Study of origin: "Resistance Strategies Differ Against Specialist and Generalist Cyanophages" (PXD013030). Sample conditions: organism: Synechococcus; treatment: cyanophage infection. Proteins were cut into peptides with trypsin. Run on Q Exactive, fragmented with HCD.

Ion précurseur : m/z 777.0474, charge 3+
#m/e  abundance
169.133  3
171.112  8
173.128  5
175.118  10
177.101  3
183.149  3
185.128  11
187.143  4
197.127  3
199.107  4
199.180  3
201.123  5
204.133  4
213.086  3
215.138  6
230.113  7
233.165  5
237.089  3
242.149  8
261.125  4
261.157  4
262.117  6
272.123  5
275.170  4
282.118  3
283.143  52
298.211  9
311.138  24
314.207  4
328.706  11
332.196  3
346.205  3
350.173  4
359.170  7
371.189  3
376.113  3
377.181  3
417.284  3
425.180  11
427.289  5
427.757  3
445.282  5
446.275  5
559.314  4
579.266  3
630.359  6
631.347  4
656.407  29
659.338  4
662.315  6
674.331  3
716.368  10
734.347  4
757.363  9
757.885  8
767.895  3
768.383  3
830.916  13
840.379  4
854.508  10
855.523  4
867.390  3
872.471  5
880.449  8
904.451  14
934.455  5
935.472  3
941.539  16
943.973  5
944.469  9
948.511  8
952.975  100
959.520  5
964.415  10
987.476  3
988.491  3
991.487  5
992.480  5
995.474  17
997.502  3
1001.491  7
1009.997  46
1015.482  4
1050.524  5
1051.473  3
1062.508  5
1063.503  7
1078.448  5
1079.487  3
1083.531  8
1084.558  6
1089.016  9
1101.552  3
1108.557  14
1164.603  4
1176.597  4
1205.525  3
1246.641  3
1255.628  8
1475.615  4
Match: YFNPFFGRDEDSPTPLTAVR
Estimated confidence: 0.99
PTMs: none; Calculated monoisotopic mass: 2328.1175 Da; Precursor error: +1.2 ppm; Share of listed intensity explained: 53%; Cleavages seen: 10 of 19; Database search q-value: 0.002; Precursor neutral mass: 2328.120 Da; Stretches of unproven order: F6-D11, P13-T14, P15-L16, T17-V19
Fragment annotation:
mz,ion
171.112,AV internal
175.118,y1
187.143,LT-CO internal
197.127,LT-H2O internal
199.107,PT internal
215.138,LT internal
262.117,FN internal
283.143,a2
311.138,b2
328.706,y6(2+)
359.170,FNP internal
425.180,b3
427.757,y8(2+)
446.275,y4
656.407,y6
830.916,y15(2+)
854.508,y8
904.451,y16(2+)
941.539,y9
943.973,y17-H2O(2+)
944.469,y17-NH3(2+)
952.975,y17(2+)
1001.491,y18-NH3(2+)
1009.997,y18(2+)
1083.531,y19(2+)
1475.615,b12